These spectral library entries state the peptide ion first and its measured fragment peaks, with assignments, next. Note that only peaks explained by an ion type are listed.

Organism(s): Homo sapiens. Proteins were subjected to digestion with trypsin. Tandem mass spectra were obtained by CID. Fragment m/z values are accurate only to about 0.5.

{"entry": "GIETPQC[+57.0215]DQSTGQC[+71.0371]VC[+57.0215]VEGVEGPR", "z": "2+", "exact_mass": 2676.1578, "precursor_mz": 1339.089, "mass": [614.4, 615.4, 743.6, 744.6, 842.5, 901.5, 1002.7, 1003.5, 1101.7, 1102.7, 1116.6, 1139.3, 1189.9, 1254.4, 1275.7, 1276.8, 1403.7, 1404.9, 1460.8, 1461.8, 1561.9, 1649.0, 1649.9, 1657.9, 1675.9, 1676.9, 1777.0, 1778.0, 1934.9, 1936.1], "abundance": [0.20, 0.04, 0.13, 0.05, 0.09, 0.04, 0.38, 0.12, 0.12, 0.07, 0.04, 1.00, 0.44, 0.09, 0.14, 0.13, 0.05, 0.04, 0.10, 0.11, 0.06, 0.09, 0.09, 0.08, 0.13, 0.06, 0.10, 0.13, 0.08, 0.08], "annotation": ["y6", "y6 iso1", "y7", "y7 iso1", "y8", "b8", "y9", "y9 iso1", "y10", "y10 iso1", "b10", "y20²⁺", "y21²⁺", "y22²⁺", "y11", "y11 iso1", "y12", "y12 iso1", "y13", "y13 iso1", "y14", "y15", "y15 iso1", "b15-H2O", "b15", "b15 iso1", "y16", "y16 iso1", "b17", "b17 iso1"]}
Certainty: 0.90